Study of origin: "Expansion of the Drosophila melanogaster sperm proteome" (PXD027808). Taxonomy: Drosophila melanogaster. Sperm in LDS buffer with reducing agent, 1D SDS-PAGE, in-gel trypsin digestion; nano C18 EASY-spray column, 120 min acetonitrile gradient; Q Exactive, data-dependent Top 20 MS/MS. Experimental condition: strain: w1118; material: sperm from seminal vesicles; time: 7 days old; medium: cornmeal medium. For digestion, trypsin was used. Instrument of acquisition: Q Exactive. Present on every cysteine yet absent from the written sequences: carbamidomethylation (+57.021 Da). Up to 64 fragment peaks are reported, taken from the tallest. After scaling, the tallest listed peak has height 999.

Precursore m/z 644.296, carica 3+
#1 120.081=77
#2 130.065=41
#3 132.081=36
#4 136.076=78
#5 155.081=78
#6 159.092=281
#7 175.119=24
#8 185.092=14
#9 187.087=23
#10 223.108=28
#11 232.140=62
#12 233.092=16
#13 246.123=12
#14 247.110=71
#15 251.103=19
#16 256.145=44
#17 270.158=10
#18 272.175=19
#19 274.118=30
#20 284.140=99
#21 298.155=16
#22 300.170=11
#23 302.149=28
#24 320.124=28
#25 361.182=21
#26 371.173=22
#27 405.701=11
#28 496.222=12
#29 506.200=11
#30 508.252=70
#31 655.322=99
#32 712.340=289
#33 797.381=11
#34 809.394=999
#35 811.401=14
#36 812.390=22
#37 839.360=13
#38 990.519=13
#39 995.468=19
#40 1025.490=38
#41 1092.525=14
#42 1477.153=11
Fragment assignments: y1 +R 175.119, y2 +G 232.140, y3 +E 361.182, y4 +F 508.252, y5 +F 655.322, y6 +G 712.340, y7 +P 809.394, y8 +W 995.468, y9 +P 1092.525, y13^2 797.381, b2 +YS 251.103, b7 839.360, b2-18 233.092, b3-18 320.124, b4-18 506.200, a2 223.108, int. PG 155.081, int. SP 185.092, int. SW-28 246.123, int. PW-28 256.145, int. WI-28 272.175, int. SW 274.118, int. PW 284.140, int. WI 300.170, int. PGF 302.149, int. SPW 371.173, imm(F) 120.081, imm(Y) 136.076, imm(W) 159.092
Proposed peptide: YSSWIDSPWPGFFEGR
Assignment confidence: 99%
Other candidates: none found
Modifications: none
Monoisotopic mass: 1929.8686 Da
Protein match: 2-oxoglutarate dehydrogenase, mitochondrial (Ogdh2, Q95T35)